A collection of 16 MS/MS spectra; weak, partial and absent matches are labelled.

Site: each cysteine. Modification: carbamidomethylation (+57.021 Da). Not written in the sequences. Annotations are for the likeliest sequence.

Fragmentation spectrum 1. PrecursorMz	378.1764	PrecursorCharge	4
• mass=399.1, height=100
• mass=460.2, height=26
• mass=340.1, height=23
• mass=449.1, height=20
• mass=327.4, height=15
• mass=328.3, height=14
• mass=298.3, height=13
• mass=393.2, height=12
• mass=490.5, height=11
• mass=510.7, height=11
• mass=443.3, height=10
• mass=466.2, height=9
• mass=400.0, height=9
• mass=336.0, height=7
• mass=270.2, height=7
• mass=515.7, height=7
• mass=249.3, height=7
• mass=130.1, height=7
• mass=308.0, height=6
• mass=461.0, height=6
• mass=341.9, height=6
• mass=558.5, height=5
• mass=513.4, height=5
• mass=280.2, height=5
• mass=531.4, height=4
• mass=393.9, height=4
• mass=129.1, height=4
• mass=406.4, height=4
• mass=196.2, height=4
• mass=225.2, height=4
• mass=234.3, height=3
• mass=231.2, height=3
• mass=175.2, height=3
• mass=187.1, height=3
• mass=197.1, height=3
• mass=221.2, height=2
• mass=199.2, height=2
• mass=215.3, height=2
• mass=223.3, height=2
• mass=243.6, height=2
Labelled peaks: 531.4 (y9^2); 449.1 (b4); 460.2 (y4-H2O)
Rank 1: TAYLFSPDHSDEK [0.90]

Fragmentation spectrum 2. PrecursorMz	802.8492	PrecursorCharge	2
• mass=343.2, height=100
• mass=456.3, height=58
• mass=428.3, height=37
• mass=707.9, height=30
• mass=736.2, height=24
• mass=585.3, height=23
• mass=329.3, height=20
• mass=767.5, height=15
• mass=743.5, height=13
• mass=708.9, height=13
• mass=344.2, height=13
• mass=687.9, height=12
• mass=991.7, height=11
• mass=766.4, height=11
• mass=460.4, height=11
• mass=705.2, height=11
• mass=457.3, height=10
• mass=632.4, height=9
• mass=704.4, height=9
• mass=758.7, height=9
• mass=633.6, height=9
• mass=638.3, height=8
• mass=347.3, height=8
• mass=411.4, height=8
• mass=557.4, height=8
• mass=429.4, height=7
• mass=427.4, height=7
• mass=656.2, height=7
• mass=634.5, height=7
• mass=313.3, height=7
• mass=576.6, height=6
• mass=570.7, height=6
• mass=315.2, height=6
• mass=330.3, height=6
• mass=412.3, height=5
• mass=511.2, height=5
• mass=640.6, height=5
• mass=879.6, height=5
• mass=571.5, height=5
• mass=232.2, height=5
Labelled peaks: 687.9 (y5); 758.7 (y6); 571.5 (b5-H2O); 460.4 (b4 or y3)
Rank 1: NDDDEEEAARERR [0.75]

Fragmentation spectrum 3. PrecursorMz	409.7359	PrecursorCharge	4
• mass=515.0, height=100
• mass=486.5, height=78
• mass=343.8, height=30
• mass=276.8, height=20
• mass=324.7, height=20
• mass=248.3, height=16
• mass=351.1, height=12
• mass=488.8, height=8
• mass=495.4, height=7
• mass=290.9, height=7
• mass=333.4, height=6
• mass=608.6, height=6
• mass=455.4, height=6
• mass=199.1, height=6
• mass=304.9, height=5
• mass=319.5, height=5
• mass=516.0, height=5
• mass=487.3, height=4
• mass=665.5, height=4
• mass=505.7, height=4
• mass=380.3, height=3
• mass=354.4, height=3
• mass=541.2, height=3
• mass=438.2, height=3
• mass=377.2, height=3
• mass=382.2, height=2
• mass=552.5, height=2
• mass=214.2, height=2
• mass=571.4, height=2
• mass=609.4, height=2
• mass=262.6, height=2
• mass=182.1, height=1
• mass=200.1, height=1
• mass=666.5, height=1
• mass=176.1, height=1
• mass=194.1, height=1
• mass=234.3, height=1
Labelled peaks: 455.4 (y5); 552.5 (y6); 276.8 (y6^2); 665.5 (y7); 333.4 (y7^2); 199.1 (b2); 486.5 (b8^2); 380.3 (y4-H2O); 666.5 (y7 isotope)
Rank 1: VVIQDPYRLPGPPGK [0.80]

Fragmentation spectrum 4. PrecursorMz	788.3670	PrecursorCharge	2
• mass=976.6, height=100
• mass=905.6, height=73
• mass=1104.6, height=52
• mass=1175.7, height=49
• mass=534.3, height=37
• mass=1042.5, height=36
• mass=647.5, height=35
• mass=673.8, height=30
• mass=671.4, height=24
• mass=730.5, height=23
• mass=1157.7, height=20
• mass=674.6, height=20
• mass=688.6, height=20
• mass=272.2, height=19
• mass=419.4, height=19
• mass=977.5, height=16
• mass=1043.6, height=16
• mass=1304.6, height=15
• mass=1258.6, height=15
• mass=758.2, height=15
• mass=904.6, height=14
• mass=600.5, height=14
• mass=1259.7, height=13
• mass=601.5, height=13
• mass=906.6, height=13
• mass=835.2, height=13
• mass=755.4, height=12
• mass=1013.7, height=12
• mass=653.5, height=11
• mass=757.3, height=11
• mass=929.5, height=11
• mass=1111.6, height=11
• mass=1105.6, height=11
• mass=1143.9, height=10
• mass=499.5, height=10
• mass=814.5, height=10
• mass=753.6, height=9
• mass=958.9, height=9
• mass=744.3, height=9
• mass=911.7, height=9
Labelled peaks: 904.6 (y7); 1104.6 (y9); 653.5 (y5-NH3); 976.6 (b9-NH3); 977.5 (b9-NH3 isotope); 1105.6 (y9 isotope)
Rank 1: EEGREAYASDRHR [0.90]

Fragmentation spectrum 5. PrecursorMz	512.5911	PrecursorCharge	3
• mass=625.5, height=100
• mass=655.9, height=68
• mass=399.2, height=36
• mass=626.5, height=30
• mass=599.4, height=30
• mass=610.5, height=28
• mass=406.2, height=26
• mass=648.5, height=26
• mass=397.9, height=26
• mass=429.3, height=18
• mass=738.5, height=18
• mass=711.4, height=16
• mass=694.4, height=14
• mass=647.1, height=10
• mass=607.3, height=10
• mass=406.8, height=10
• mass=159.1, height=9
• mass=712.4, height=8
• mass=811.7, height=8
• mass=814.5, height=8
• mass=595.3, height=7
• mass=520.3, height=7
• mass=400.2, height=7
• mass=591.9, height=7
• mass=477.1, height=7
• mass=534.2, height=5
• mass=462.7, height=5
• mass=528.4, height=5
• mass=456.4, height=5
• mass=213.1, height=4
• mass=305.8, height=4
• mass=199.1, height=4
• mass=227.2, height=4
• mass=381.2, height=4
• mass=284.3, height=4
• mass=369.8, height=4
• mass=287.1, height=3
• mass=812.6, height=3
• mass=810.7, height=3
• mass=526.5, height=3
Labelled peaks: 381.2 (y3); 625.5 (y5); 738.5 (y6); 369.8 (y6^2); 456.4 (b9^2); 607.3 (y5-H2O); 626.5 (y5 isotope)
Rank 1: LPGKDGTELDESFK [0.80] or EGAKDIDISSPEFK [0.05]

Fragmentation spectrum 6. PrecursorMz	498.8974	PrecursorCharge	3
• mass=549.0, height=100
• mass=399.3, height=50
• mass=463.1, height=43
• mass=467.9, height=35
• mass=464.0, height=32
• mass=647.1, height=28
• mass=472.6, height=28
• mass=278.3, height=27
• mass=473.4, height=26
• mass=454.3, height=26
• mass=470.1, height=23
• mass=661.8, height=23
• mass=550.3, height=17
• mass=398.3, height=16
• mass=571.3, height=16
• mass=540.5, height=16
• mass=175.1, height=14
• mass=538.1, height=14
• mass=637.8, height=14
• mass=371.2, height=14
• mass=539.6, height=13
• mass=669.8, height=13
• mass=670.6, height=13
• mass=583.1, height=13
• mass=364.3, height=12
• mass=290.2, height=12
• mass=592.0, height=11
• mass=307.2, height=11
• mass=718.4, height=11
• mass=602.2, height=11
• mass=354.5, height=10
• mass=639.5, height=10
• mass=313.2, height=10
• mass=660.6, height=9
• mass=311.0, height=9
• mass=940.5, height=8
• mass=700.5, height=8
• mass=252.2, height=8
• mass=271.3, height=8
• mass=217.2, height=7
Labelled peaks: 175.1 (y1); 399.3 (y3); 571.3 (y5); 700.5 (y6); 592.0 (y10^2); 669.8 (y11^2); 313.2 (b2); 290.2 (b4^2); 398.3 (b6^2); 463.1 (b7^2); 549.0 (b9^2); 271.3 (y7-H2O^3)
Rank 1: RRHESEEGDSHR [0.99]

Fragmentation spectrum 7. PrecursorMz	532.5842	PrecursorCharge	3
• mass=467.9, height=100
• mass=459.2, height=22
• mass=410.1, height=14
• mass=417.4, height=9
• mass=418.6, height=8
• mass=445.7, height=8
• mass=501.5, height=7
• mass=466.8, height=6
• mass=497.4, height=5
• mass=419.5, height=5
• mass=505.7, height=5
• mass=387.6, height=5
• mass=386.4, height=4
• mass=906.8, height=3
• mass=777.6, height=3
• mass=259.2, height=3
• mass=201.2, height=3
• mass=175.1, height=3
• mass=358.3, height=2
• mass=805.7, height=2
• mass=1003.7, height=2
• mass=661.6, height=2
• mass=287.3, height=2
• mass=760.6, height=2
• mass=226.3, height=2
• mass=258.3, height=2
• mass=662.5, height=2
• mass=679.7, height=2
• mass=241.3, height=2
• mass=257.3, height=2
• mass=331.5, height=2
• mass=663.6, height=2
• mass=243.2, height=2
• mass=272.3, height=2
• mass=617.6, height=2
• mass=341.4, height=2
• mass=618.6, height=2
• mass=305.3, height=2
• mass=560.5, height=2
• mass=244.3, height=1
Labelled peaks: 661.6 (y5); 805.7 (y7); 467.9 (y8^2); 387.6 (b7-H2O^2); 459.2 (y8-H2O^2 or b9-H2O^2)
Rank 1: ETNESTEGSRSRSR [0.90]

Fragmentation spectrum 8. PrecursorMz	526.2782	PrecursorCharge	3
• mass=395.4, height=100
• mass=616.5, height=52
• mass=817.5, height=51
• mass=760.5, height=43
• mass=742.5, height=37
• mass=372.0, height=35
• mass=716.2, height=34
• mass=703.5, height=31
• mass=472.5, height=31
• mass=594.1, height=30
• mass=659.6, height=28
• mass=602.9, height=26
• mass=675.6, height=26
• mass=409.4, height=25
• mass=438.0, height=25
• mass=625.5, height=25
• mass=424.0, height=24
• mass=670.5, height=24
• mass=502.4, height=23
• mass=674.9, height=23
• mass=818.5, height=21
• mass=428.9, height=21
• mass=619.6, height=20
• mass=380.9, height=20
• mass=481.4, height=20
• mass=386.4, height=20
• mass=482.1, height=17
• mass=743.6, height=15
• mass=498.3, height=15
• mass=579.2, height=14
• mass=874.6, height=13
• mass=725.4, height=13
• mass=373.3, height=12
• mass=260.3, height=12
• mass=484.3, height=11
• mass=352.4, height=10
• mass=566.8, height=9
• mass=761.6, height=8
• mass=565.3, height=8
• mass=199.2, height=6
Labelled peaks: 260.3 (y2); 373.3 (y3); 703.5 (y6); 352.4 (y6^2); 760.5 (y7); 380.9 (y7^2); 817.5 (b7); 409.4 (b7^2); 874.6 (b8); 438.0 (b8^2); 602.9 (b11^2); 659.6 (b12^2); 716.2 (b13^2); 428.9 (b8-H2O^2); 565.3 (b10-H2O^2); 594.1 (b11-H2O^2); 761.6 (y7 isotope); 818.5 (b7 isotope)
Rank 1: LSQLCSQGLCGLIK [0.90]

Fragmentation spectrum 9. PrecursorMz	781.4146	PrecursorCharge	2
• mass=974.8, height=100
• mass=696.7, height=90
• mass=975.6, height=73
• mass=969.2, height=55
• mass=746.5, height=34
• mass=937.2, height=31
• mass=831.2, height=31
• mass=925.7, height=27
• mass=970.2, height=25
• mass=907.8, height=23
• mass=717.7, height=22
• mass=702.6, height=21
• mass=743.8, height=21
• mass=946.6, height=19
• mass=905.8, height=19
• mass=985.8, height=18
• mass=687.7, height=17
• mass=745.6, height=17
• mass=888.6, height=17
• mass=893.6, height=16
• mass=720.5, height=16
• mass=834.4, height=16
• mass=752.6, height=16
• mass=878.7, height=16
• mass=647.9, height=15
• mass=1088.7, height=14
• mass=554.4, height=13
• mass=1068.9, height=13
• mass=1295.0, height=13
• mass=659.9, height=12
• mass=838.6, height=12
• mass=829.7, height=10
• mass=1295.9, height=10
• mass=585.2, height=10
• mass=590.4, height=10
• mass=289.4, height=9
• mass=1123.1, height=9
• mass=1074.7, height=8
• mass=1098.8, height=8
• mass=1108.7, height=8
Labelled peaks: 696.7 (y13^2); 746.5 (b7); 1088.7 (b11)
Rank 1: VADTVFLVGEGAVER [0.90]

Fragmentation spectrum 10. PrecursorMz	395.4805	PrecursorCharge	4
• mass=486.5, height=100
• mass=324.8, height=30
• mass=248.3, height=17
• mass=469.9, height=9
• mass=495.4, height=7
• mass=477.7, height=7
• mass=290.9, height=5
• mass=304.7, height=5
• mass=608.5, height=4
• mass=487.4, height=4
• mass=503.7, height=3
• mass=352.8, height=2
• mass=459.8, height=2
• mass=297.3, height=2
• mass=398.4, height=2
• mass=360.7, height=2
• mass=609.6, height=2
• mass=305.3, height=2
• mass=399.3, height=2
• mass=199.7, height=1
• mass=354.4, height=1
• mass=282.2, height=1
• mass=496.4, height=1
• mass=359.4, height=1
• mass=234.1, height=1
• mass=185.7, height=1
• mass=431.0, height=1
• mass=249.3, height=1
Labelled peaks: 486.5 (y10^2); 324.8 (y10^3); 495.4 (b5); 248.3 (b5^2); 608.5 (b6); 304.7 (b6^2); 496.4 (b5 isotope); 609.6 (b6 isotope)
Rank 1: KATPPIPSKPPGGFGK [0.90]

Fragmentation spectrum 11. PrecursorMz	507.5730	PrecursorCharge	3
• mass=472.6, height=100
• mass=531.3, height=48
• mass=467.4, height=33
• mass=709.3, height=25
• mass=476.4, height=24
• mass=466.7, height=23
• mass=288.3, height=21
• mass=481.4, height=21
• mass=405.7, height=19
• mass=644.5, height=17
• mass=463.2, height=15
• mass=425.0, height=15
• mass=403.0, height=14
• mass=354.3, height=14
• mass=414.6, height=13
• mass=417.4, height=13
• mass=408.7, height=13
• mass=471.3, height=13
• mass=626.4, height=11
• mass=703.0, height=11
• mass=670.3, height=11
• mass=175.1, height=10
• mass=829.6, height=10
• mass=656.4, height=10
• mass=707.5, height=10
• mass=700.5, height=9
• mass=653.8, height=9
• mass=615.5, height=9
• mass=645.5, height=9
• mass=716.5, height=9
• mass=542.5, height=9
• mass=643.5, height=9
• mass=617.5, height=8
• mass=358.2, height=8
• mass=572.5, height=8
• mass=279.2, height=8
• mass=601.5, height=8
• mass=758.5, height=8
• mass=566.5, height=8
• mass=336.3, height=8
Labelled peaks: 175.1 (y1); 279.2 (b5^2); 566.5 (b10^2); 405.7 (b7-H2O^2)
Rank 1: REEAADRSSEAGSR [0.90]

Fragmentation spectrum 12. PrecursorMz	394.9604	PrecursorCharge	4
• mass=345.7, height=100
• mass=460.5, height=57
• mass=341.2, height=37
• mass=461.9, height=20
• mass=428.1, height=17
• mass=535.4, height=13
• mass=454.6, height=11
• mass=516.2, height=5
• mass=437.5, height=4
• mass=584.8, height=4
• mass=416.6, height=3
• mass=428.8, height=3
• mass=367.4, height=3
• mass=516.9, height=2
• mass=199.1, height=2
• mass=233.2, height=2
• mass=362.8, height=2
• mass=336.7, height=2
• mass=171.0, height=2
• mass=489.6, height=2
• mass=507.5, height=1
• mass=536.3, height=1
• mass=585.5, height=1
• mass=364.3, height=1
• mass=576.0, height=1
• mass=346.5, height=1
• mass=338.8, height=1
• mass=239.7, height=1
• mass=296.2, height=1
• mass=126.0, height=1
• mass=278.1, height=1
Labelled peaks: 367.4 (b7^2); 460.5 (b9^2)
Rank 1: KDAHPALDANGAALGR [0.90]

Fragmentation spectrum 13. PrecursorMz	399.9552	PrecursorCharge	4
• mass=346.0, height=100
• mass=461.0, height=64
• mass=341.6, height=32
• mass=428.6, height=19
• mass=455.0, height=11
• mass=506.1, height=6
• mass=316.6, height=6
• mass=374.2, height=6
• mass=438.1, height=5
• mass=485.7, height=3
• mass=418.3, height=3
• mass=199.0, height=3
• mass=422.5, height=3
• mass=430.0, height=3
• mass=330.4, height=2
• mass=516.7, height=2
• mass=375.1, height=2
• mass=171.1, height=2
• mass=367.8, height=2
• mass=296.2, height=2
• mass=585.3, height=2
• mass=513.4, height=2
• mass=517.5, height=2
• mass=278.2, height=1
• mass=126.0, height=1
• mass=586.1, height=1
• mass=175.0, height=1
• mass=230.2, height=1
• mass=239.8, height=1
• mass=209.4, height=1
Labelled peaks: 341.6 (y3); 428.6 (y4 or b4)
Rank 1: SRSPGSPVGEGTGSPPK [0.90]

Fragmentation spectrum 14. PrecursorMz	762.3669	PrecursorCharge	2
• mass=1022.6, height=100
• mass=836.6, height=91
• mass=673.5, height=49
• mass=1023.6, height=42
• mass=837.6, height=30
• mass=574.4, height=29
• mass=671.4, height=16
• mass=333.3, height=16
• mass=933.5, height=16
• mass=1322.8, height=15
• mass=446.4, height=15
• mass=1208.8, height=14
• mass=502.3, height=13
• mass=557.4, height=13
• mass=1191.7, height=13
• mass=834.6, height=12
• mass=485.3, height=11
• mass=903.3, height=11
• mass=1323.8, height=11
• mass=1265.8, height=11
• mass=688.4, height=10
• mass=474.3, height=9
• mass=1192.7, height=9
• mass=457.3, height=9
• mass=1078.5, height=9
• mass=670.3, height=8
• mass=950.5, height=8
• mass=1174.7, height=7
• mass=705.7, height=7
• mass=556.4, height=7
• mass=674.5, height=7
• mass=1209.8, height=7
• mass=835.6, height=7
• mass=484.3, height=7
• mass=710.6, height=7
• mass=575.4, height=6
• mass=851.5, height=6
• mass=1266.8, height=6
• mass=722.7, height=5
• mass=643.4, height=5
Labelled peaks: 333.3 (y3); 446.4 (y4); 574.4 (y5); 673.5 (y6); 836.6 (y7); 1022.6 (y8); 1208.8 (y9); 1265.8 (y10); 1322.8 (y11); 705.7 (y12^2); 502.3 (b5); 688.4 (b6); 851.5 (b7); 950.5 (b8); 1078.5 (b9); 1191.7 (b10); 556.4 (y5-H2O); 557.4 (y5-NH3); 484.3 (b5-H2O); 485.3 (b5-NH3); 670.3 (b6-H2O); 671.4 (b6-NH3); 933.5 (b8-NH3); 1174.7 (b10-NH3); 474.3 (a5); 575.4 (y5 isotope); 674.5 (y6 isotope); 837.6 (y7 isotope); 1023.6 (y8 isotope); 1192.7 (b10 isotope); 1209.8 (y9 isotope); 1266.8 (y10 isotope); 1323.8 (y11 isotope)
Rank 1: NSGGWWYVQIGEK [0.99]

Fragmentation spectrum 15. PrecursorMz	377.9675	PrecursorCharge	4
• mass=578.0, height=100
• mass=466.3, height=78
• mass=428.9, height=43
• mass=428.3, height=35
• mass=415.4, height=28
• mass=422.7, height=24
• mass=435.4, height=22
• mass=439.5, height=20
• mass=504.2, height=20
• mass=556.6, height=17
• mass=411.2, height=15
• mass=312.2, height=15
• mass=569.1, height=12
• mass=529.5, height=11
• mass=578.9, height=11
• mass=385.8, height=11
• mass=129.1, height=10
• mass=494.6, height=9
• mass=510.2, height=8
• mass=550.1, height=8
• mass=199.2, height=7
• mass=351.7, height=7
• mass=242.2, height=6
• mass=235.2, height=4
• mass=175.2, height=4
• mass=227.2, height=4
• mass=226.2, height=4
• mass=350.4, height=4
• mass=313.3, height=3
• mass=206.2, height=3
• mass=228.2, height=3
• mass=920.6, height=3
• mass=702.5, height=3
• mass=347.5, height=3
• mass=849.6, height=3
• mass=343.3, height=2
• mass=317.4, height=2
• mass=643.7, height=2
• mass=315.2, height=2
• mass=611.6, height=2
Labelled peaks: 175.2 (y1); 312.2 (y2); 411.2 (y3); 206.2 (y3^2); 702.5 (y5); 351.7 (y5^2); 849.6 (y6); 920.6 (y7); 529.5 (y8^2); 578.0 (y9^2); 385.8 (y9^3); 428.3 (y10^3); 466.3 (y11^3); 227.2 (b2); 550.1 (b9^2); 435.4 (b4-NH3); 199.2 (a2)
Rank 1: ILKPHAFYQVHR [0.99]

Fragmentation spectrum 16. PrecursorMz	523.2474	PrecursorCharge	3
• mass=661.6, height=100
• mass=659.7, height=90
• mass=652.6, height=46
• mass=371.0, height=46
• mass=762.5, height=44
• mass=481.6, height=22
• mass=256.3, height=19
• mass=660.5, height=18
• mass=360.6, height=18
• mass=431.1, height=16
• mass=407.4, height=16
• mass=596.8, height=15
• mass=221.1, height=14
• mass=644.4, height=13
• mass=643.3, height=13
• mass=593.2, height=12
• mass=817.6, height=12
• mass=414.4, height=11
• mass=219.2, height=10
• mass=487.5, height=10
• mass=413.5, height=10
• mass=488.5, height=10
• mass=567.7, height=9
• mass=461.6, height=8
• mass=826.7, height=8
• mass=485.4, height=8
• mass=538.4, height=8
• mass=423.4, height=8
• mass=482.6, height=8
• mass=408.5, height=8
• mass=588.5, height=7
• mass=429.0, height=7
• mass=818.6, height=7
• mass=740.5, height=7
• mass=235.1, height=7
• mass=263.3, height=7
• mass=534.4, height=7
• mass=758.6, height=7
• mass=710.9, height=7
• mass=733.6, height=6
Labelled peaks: 817.6 (y7); 652.6 (b6); 593.2 (y11-H2O^2); 534.4 (b5-NH3); 733.6 (b7-H2O); 659.7 (y5 or y12^2); 818.6 (y7 isotope)
Rank 1: SYDANTVASFYTTK [0.90]

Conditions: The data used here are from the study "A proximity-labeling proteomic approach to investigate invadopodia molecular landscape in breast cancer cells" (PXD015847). Sample origin: Homo sapiens. Cleavage enzyme: trypsin. Note that the instrument was LTQ Orbitrap Velos. Low-resolution MS/MS; allow 0.5 m/z on fragment masses.